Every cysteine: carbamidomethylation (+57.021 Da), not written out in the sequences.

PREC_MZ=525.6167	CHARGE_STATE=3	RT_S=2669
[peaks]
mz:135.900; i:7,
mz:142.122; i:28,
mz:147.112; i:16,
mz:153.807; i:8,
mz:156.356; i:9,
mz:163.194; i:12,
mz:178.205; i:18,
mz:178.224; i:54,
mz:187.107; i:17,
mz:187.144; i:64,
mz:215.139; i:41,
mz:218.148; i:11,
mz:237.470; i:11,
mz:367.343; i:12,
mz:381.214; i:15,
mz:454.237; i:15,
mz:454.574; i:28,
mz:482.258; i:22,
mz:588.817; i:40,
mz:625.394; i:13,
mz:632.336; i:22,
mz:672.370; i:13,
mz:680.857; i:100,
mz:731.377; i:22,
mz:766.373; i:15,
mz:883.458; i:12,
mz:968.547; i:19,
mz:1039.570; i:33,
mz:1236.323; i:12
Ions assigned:
147.112 → y1
218.148 → y2
381.214 → y3
482.258 → y4
1039.570 → y8
588.817 → y9++
632.336 → y10++
680.857 → y11++
454.237 → y11+++
731.377 → y12++
215.139 → b2
187.144 → a2
Putative peptide: ITPSHAMK[GG]ITYAK - very high, 99%
Modified residues: a diglycine remnant of ubiquitin on K8; Precursor mass error: -0.2 ppm; Bonds covered: 9 of 12; Protein: U2 small nuclear ribonucleoprotein B'' (SNRPB2, P08579); Position in protein: 212-224; Order not shown by the fragments: A6-I9

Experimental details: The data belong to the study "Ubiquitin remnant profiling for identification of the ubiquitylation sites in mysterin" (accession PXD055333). Organism(s): Homo sapiens. Proteins were digested with trypsin. Note that the data were acquired on Orbitrap Fusion Lumos with HCD fragmentation.